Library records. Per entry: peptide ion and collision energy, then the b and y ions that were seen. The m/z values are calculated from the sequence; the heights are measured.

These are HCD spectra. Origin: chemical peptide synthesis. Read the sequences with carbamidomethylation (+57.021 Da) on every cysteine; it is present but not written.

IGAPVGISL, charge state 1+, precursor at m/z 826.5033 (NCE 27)
-----
  171.113:1 = b2
  219.134:3 = y2
  242.150:2 = b3
  332.218:1 = y3
  339.203:4 = b4
  389.239:2 = y4
  438.271:28 = b5
  488.308:1 = y5
  495.293:49 = b6
  585.361:100 = y6
  608.377:84 = b7
  656.398:17 = y7
  695.409:13 = b8
  713.419:4 = y8
-----

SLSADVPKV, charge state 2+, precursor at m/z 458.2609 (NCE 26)
-----
  118.086:4 = y1
  201.123:33 = b2
  246.181:6 = y2
  288.155:6 = b3
  343.234:42 = y3
  358.203:3 = y7++
  414.745:2 = y8++
  442.302:6 = y4
  474.219:1 = b5
  557.329:11 = y5
  628.366:11 = y6
  715.398:100 = y7
  828.483:1 = y8
-----

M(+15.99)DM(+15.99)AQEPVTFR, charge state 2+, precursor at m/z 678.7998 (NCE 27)
-----
  175.119:8 = y1
  263.070:20 = b2
  310.182:1 = y5++
  322.187:12 = y2
  410.105:28 = b3
  423.235:24 = y3
  438.732:1 = y7++
  481.142:16 = b4
  522.303:3 = y4
  547.769:6 = y9++
  605.282:1 = y10++
  609.201:12 = b5
  619.356:100 = y5
  738.243:17 = b6
  748.399:50 = y6
  876.457:38 = y7
  934.365:3 = b8
  947.495:42 = y8
  1035.412:1 = b9
  1094.530:10 = y9
  1182.481:1 = b10
  1209.557:5 = y10
-----

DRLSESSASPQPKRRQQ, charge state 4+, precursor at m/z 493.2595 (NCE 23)
-----
  147.076:2 = y1
  272.135:1 = b2
  301.151:5 = b5++
  344.667:9 = b6++
  346.537:14 = y8+++
  375.548:14 = y9+++
  385.219:5 = b3
  388.183:4 = b7++
  399.227:10 = y10+++
  406.746:2 = y6++
  423.701:7 = b8++
  428.237:18 = y11+++
  457.248:21 = y12+++
  467.217:11 = b9++
  470.775:2 = y7++
  472.251:10 = b4
  500.262:1 = y13+++
  519.302:100 = y8++
  562.818:96 = y9++
  598.336:84 = y10++
  601.294:30 = b5
  641.852:46 = y11++
  685.368:25 = y12++
  688.326:15 = b6
  749.890:2 = y13++
  775.358:14 = b7
  846.395:9 = b8
  933.427:2 = b9
-----

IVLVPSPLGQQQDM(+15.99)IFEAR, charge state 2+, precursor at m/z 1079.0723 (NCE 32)
-----
  175.119:4 = y1
  213.160:100 = b2
  246.156:9 = y2
  326.244:83 = b3
  375.199:5 = y3
  425.312:7 = b4
  522.267:8 = y4
  577.269:1 = y9++
  635.351:3 = y5
  669.809:1 = y11++
  726.351:1 = y12++
  774.877:22 = y13++
  782.387:6 = y6
  818.393:3 = y14++
  866.920:15 = y15++
  897.413:3 = y7
  916.454:3 = y16++
  1025.472:3 = y8
  1153.531:4 = y9
  1281.589:2 = y10
  1338.611:6 = y11
  1451.695:1 = y12
  1548.748:4 = y13
  1635.780:2 = y14
  1732.832:16 = y15
-----

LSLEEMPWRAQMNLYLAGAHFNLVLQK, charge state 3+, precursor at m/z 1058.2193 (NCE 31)
-----
  147.113:65 = y1
  201.123:33 = b2
  244.166:8 = y4++
  275.171:55 = y2
  388.255:75 = y3
  443.250:12 = b4
  487.324:15 = y4
  499.793:30 = y8++
  535.311:11 = y9++
  563.822:30 = y10++
  572.293:29 = b5
  599.341:35 = y11++
  655.883:28 = y12++
  703.333:13 = b6
  714.451:28 = y6
  737.414:12 = y13++
  793.876:42 = b13++
  850.418:51 = b14++
  861.519:38 = y7
  931.950:8 = b15++
  980.527:14 = y17++
  988.492:25 = b16++
  998.578:50 = y8
  1052.521:53 = b18++
  1069.615:12 = y9
  1126.637:100 = y10
  1142.566:28 = b9
  1197.674:99 = y11
  1235.662:24 = y21++
  1287.125:26 = b22++
  1310.758:49 = y12
  1341.662:12 = b11
  1343.667:25 = b23++
  1393.201:11 = b24++
  1699.829:11 = b14
-----

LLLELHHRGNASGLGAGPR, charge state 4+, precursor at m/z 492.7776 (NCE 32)
-----
  165.100:2 = y3++
  175.119:11 = y1
  200.619:4 = y4++
  227.175:21 = b2
  229.130:5 = y5++
  272.172:8 = y2
  285.672:2 = y6++
  329.193:51 = y3
  340.259:2 = b3
  400.230:23 = y4
  457.252:100 = y5
  462.908:16 = y14+++
  469.302:5 = b4
  500.603:10 = y15+++
  543.617:9 = y16+++
  556.800:4 = y12++
  570.336:6 = y6
  581.312:52 = y17+++
  582.386:2 = b5
  592.338:9 = b10++
  619.006:25 = y18+++
  625.329:36 = y13++
  627.357:14 = y7
  627.857:9 = b11++
  671.373:12 = b12++
  693.859:28 = y14++
  699.884:73 = b13++
  714.389:4 = y8
  719.445:4 = b6
  750.401:16 = y15++
  756.426:8 = b14++
  784.936:12 = b15++
  785.426:14 = y9
  814.922:17 = y16++
  856.504:2 = b7
-----

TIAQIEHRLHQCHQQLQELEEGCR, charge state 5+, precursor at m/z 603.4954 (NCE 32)
-----
  175.119:37 = y1
  215.139:12 = b2
  335.150:9 = y2
  392.171:73 = y3
  414.235:5 = b4
  521.214:100 = y4
  584.962:7 = b14+++
  627.648:43 = b15+++
  650.256:89 = y5
  656.361:16 = b6
  665.343:23 = b16+++
  708.029:34 = b17+++
  751.043:33 = b18+++
  812.910:13 = b13++
  876.939:14 = b14++
  892.383:12 = y7
  940.968:18 = b15++
  997.510:10 = b16++
-----

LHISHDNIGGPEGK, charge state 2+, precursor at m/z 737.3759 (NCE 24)
-----
  147.113:6 = y1
  204.134:24 = y2
  251.150:100 = b2
  364.234:64 = b3
  430.230:12 = y4
  451.266:13 = b4
  487.251:13 = y5
  544.273:26 = y6
  588.325:7 = b5
  612.304:35 = y12++
  635.812:15 = b12++
  657.357:9 = y7
  664.323:8 = b13++
  680.834:57 = y13++
  703.352:11 = b6
  771.400:24 = y8
  817.395:7 = b7
  886.427:8 = y9
  930.479:15 = b8
  987.501:7 = b9
  1023.485:30 = y10
  1044.522:10 = b10
  1110.517:70 = y11
  1223.601:72 = y12
  1270.617:17 = b12
  1327.639:6 = b13
-----